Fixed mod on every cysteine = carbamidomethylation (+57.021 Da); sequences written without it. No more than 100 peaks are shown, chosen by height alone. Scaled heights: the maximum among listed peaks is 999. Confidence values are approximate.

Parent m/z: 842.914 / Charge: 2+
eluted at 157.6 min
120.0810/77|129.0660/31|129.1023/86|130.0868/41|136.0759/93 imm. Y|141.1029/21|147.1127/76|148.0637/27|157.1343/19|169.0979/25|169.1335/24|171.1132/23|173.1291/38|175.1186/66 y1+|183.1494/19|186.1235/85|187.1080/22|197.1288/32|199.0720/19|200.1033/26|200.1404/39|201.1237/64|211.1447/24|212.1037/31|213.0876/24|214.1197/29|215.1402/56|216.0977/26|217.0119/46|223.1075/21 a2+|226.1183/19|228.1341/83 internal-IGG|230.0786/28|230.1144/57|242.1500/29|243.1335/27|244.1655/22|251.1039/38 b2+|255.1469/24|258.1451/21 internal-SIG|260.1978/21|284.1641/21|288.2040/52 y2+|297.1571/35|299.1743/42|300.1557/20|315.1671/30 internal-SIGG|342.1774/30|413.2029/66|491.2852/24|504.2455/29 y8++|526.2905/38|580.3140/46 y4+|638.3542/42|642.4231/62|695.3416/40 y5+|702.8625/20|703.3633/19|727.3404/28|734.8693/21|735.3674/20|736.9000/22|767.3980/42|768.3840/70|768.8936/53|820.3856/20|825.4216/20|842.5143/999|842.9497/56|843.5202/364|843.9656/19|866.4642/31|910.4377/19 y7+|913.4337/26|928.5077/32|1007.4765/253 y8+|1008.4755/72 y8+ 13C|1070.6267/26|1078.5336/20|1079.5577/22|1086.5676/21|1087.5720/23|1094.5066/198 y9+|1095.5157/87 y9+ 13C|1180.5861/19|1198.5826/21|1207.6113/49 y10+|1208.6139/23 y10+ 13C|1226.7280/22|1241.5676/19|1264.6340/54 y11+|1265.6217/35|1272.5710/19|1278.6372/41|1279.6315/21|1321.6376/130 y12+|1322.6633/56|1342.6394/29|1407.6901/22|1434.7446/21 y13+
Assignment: YSIGGLSPNTDYEIR (firm, 99%)
Chemical formula: C74H113N19O26; Calculated monoisotopic mass: 1683.8104 Da; Matched intensity: 27%; Bond coverage: 11 of 14; Protein match: protein-tyrosine-phosphatase (ptprsa, A0AB32TAP8); Location: 376-390; Taxon: Danio rerio; Measured neutral mass: 1683.813 Da

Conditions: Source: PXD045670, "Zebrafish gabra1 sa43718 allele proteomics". Source organism: Danio rerio. Conditions of this sample: material: whole brain homogenate. The enzyme used for digestion was trypsin. Instrument of acquisition: Q Exactive.